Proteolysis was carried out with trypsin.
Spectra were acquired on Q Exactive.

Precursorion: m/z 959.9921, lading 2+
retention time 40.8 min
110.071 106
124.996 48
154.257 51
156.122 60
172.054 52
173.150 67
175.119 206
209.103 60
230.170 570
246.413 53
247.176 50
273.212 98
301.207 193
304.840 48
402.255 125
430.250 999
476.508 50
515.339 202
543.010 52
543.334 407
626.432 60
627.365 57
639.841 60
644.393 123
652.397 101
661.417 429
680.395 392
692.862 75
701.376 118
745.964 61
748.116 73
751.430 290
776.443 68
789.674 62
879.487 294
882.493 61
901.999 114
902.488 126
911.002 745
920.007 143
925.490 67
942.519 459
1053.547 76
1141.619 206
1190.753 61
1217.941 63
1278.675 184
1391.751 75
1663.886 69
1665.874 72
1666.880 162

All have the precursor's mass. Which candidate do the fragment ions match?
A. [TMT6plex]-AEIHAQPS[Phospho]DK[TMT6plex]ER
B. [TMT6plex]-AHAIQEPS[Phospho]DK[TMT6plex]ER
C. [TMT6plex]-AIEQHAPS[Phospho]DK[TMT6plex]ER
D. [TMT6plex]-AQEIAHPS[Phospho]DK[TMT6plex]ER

Candidate A: [TMT6plex]-AEIHAQPS[Phospho]DK[TMT6plex]ER.

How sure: secure, 99%
Peak labels:
imm. H: 110.071
y1: 175.119
internal HA: 209.103
cleaved tag: 230.170
a1: 273.212
b1: 301.207
a2: 402.255
b2: 430.250
a3: 515.339
b3: 543.334
y9-H3PO4 2+: 639.841
y3-NH3: 644.393
a4: 652.397
y3: 661.417
b4: 680.395
b5: 751.430
y4: 776.443
b6: 879.487
precursor-H3PO4 2+: 911.002
y6-H3PO4: 942.519
y8-H3PO4: 1141.619
y9-H3PO4: 1278.675
y10-H3PO4: 1391.751